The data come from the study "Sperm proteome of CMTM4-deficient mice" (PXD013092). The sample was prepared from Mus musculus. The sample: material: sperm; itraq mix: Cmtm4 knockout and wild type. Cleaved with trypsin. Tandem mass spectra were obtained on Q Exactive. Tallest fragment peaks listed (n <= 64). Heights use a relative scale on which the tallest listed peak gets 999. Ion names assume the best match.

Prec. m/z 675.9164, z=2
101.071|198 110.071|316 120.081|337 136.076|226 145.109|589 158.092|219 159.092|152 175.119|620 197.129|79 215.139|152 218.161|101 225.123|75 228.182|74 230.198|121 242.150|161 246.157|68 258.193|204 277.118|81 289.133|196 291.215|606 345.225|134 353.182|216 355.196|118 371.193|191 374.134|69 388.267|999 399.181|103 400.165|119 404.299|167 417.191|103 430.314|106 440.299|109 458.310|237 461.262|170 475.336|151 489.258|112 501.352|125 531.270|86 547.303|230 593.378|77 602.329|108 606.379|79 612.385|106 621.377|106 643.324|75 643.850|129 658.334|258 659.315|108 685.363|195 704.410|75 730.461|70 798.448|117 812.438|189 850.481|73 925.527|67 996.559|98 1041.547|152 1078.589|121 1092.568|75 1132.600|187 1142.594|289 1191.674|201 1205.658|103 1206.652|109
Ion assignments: imm Q = 101.071 | imm Y = 136.076 | tag ion = 145.109 | a1+ = 230.198 | b1+ = 258.193 | y1+ = 291.215 | b2+ = 345.225 | y2+ = 388.267 | a3+ = 430.314 | b3-H2O+ = 440.299 | b3+ = 458.310 | y3+ = 501.352 | a4+ = 593.378 | y4-NH3+ = 612.385 | b4+ = 621.377 | b5-H2O+ = 704.410 | y5+ = 730.461 | b6+ = 850.481
Proposed peptide: [iTRAQ4plex]-LSLYTQLPK[iTRAQ4plex] 99%
Bonds covered: 7 of 8
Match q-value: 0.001
From protein: Serine (or cysteine) peptidase inhibitor, clade A (alpha-1 antiproteinase, antitrypsin), member 16 (Serpina16, D3Z660)
Order taken from the database: T5-Q6